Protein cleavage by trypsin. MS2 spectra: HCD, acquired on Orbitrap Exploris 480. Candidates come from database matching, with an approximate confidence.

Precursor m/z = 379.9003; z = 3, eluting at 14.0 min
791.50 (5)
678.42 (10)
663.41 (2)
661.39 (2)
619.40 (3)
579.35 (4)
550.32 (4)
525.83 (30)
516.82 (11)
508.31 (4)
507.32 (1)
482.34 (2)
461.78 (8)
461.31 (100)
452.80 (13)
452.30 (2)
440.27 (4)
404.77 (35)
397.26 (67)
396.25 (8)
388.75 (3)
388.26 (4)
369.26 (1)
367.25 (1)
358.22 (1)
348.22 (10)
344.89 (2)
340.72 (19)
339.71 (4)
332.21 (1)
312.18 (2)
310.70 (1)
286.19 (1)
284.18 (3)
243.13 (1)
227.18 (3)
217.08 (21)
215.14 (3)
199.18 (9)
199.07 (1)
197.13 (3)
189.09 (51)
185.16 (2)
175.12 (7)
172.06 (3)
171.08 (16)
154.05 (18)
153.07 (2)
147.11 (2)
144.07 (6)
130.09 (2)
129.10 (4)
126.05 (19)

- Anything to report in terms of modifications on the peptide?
  No, none.

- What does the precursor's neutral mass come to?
  Taking the proton mass 1.00728 off the m/z and then multiplying by 3 gives 1136.679 Da.

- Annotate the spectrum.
  y7^2+: 461.31
a2: 189.09
y6^2+: 404.77
y8^2+: 525.83
b2: 217.08
y7-17^2+: 452.80
y8-18^2+: 516.82
y5-17: 678.42
y5^2+: 348.22
internal II-28: 199.18
y6-17^2+: 396.25
y6-17: 791.50
y3: 440.27
y5-17^2+: 339.71
y1-18: 129.10
y4-17: 579.35
internal II: 227.18
internal EI-28: 215.14
internal IIVR: 482.34
y1: 147.11
y1-17: 130.09
internal EI: 243.13
y2-17: 286.19
b2-18: 199.07
internal IVR: 369.26

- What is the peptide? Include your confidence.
  1. SEIIVRHRK (99%)

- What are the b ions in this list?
  b2.

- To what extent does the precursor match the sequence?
  The m/z should be 379.8999 in theory, so the error is +1.1 ppm.